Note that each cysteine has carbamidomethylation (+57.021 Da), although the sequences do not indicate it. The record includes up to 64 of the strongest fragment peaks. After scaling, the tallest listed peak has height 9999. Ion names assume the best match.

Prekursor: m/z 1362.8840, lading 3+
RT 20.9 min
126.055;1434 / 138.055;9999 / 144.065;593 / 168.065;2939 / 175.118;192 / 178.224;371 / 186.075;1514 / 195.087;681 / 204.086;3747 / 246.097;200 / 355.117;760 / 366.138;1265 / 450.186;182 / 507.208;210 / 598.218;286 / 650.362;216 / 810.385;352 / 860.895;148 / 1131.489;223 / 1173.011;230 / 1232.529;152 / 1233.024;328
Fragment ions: none
Proposed sequence: no peptide assigned
Precursor neutral mass: 4085.630 Da

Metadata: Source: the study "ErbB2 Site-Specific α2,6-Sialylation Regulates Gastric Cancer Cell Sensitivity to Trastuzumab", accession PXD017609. Organism of origin: Homo sapiens. Recorded for this sample: material: ErbB2 immunoprecipitate, gel band. Proteins were subjected to digestion with trypsin. Peptides were fragmented with HCD and the spectra were recorded on Orbitrap Fusion.